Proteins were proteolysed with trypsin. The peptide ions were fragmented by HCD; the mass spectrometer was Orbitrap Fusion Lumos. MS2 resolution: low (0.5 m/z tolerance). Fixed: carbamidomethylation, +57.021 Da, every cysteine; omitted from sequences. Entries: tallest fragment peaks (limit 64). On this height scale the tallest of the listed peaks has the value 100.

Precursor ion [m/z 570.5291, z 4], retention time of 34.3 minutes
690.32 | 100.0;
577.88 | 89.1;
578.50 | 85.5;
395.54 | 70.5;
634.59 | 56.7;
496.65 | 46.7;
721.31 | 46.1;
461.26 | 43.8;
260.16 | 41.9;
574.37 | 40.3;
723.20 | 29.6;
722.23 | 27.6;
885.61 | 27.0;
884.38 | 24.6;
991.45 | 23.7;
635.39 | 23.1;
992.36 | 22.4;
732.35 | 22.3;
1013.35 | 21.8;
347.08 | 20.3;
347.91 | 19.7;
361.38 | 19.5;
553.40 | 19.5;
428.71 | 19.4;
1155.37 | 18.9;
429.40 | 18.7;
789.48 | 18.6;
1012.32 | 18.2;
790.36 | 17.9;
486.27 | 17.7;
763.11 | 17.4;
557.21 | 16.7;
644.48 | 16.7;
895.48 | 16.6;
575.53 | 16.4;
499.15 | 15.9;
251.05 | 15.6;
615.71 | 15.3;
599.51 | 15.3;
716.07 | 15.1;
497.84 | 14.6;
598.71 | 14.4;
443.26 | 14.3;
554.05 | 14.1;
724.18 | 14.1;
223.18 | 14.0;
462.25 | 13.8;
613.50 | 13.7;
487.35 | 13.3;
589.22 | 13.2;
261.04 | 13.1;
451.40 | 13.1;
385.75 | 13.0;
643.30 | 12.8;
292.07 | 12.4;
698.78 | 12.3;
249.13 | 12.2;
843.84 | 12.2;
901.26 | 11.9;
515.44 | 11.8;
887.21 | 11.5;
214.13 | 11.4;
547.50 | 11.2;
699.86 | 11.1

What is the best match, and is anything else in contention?
CYHIFYQIYSDFRPELK (prob. 99%)

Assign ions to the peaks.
[(260.16, "y2"), (486.27, "y4"), (789.48, "y6"), (395.54, "y6(2+)"), (991.45, "y8"), (496.65, "y8(2+)"), (577.88, "y9(2+)"), (385.75, "y9(3+)"), (634.59, "y10(2+)"), (698.78, "y11(2+)"), (461.26, "b3"), (574.37, "b4"), (721.31, "b5"), (361.38, "b5(2+)"), (884.38, "b6"), (1012.32, "b7"), (462.25, "b3+i"), (575.53, "b4+i"), (722.23, "b5+i")]

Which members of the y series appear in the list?
y2, y4, y6, y8, y9, y10 and y11.

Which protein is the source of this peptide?
Myosin-4 (unc-54, P02566), residues 280 to 296.